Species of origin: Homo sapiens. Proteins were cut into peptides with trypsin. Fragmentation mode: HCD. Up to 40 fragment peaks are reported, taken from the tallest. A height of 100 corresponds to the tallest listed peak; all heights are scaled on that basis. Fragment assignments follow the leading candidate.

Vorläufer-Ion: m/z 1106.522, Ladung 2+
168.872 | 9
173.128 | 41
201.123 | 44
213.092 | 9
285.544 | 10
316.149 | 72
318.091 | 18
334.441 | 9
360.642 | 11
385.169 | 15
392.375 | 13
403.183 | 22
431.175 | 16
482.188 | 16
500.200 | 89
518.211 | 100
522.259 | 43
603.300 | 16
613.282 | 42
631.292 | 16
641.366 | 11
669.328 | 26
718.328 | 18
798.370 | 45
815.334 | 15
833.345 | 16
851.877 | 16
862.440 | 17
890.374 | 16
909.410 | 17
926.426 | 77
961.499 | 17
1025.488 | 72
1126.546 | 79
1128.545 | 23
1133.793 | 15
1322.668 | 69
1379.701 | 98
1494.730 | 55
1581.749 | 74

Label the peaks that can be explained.
a2 = 173.13, b2 = 201.12, b3 = 316.15, int. DSD = 318.09, b4-18 = 385.17, b4 = 403.18, int. LDSD = 431.18, b5-18 = 500.20, b5 = 518.21, y4 = 522.26, a6 = 603.30, b6-18 = 613.28, b6 = 631.29, y5 = 669.33, b7 = 718.33, y6 = 798.37, b8-18 = 815.33, b8 = 833.35, b9 = 890.37, y7-17 = 909.41, y7 = 926.43, y8-64 = 961.50, y8 = 1025.49, y9 = 1126.55, y11 = 1322.67, y12 = 1379.70, y13 = 1494.73, y14 = 1581.75

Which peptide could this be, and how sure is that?
SLDSDLSDGPVTVQEFM(+15.99)EVK
Conf.: firm

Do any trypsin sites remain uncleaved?
No.

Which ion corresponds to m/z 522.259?
Assignment for m/z 522.259: y4, i.e. the last 4 residues (MEVK), charge 1+.

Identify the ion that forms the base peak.
What appears at m/z 518.211 is b5, namely the first 5 residues (SLDSD), charge 1+.